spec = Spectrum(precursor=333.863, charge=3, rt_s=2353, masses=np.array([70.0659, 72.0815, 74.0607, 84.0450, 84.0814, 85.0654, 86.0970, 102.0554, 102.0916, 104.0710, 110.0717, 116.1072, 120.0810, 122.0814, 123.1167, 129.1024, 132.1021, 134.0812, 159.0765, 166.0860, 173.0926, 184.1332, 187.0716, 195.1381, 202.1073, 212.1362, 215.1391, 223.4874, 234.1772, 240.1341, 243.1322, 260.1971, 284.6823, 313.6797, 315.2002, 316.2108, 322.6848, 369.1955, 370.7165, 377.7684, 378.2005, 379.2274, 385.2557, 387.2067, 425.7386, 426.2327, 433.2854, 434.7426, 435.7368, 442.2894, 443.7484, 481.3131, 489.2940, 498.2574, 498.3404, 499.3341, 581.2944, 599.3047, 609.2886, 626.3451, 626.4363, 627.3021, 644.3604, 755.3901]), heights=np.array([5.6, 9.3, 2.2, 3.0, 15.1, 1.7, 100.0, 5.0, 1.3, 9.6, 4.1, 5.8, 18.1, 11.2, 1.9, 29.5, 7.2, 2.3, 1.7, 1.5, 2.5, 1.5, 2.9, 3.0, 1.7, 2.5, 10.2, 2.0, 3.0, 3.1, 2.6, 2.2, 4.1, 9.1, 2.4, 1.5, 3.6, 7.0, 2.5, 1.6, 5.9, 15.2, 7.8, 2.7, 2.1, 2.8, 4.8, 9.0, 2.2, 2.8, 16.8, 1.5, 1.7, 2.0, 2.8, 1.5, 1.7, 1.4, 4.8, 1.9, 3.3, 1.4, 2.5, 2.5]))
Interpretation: LELNERLI (low); or LELRENLL (low)
Assigned peaks for the leading candidate:
- 86.0970: imm. L/I
- 443.7484: y7++
- 379.2274: y6++
- 215.1391: a2
- 313.6797: y5-H2O++
- 434.7426: b7++
- 132.1021: y1
- 369.1955: b6-H2O++
- 378.2005: b6++
- 322.6848: y5++
- 426.2327: b7-NH3++
- 243.1322: b2
- 370.7165: y6-NH3++
- 644.3604: y5
- 755.3901: b6
- 425.7386: b7-H2O++
- 626.3451: y5-H2O
- 581.2944: b5-H2O
- 599.3047: b5

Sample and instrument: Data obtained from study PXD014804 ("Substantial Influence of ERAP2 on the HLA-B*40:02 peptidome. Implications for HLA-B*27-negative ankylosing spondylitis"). The material is from Homo sapiens. Sample conditions: strain: HMy2.C1R transfected with HLA-B*40:02; material: B lymphoblastoid cells; extract: HLA class I-bound peptides (W6/32 immunoaffinity, acid elution). The analysis was done without digesting the sample with a protease. Fragmentation was carried out by HCD, with Q Exactive as the instrument.